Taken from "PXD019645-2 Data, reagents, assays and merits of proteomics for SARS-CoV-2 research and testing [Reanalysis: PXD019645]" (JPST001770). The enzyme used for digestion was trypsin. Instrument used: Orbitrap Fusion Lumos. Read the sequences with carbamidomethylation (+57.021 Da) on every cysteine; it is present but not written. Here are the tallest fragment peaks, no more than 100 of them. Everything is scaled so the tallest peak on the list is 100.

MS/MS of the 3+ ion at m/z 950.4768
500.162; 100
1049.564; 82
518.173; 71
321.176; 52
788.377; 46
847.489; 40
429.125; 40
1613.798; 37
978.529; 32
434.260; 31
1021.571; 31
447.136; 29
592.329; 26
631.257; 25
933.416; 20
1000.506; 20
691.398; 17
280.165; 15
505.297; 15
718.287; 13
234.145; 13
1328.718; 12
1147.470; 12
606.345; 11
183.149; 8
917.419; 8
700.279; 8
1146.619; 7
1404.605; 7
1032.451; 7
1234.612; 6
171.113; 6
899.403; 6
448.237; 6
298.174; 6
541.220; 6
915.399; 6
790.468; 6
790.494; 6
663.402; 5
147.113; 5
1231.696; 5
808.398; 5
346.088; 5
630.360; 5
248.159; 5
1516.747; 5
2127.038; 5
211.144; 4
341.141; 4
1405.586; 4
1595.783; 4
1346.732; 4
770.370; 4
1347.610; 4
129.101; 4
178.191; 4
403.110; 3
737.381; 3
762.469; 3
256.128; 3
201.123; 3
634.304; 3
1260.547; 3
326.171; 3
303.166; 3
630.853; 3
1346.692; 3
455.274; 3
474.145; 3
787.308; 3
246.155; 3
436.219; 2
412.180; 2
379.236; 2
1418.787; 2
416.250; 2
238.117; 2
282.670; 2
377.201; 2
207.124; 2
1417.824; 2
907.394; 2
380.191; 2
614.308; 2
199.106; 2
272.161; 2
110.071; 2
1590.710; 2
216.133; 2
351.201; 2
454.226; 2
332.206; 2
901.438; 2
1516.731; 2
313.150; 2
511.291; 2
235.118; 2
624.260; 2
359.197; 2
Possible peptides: {"RLGQHVVGMAPLSVGSLDDEPGGEAETK": "99%"}
Chemical formula: C120H197N35O43S
Explained intensity: 40%
Observed mass: 2848.409 Da
Residues the ladder does not order: R1-Q4, G15-S16, P21-G22, G23-E24
Peak assignments: [(1049.564, "b10"), (788.377, "y8"), (847.489, "b8"), (978.529, "b9"), (1021.571, "a10"), (592.329, "b5"), (691.398, "b6"), (280.165, "int. PLS-H2O"), (1328.718, "b13-H2O"), (1147.470, "y11"), (917.419, "y9"), (1146.619, "b11"), (1404.605, "y14"), (1032.451, "y10"), (899.403, "y9-H2O"), (448.237, "y4"), (298.174, "int. PLS"), (541.220, "int. PGGEAE"), (790.468, "b7"), (663.402, "a6"), (147.113, "y1"), (630.360, "b12++"), (248.159, "y2"), (1346.732, "b13"), (770.370, "y8-H2O"), (129.101, "y1-H2O"), (762.469, "a7"), (634.304, "y6"), (1260.547, "y12"), (455.274, "b4"), (412.180, "int. PGGEA"), (377.201, "y3"), (110.071, "imm(H)"), (1590.710, "y16"), (359.197, "y3-H2O")]